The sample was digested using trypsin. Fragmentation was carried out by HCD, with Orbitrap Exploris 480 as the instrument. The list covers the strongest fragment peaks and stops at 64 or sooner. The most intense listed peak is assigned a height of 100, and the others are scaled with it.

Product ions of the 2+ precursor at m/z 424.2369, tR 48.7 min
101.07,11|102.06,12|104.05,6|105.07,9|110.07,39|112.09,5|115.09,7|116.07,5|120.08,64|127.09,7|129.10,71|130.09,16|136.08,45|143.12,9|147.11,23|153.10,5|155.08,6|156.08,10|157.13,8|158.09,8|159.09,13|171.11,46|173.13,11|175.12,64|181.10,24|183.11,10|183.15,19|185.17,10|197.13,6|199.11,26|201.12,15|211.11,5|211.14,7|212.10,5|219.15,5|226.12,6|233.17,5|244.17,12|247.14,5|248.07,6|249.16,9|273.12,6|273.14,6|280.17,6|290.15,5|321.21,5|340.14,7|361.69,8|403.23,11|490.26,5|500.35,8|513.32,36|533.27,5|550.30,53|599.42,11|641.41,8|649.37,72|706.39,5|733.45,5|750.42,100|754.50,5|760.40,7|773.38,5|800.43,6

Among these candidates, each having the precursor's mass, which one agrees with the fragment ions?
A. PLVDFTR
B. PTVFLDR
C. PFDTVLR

B

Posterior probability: 0.99
Assignments:
mz,ion
112.09,imm(R-NH3)
120.08,imm(F)
158.09,y1-NH3
171.11,a2
173.13,int(TV-CO)
175.12,y1
181.10,b2-H2O
183.11,int(TV-H2O)
199.11,b2
201.12,int(TV)
219.15,int(VF-CO)
247.14,int(VF)
273.12,y2-NH3
280.17,b3-H2O
290.15,y2
403.23,y3
533.27,y4-NH3
550.30,y4
649.37,y5
750.42,y6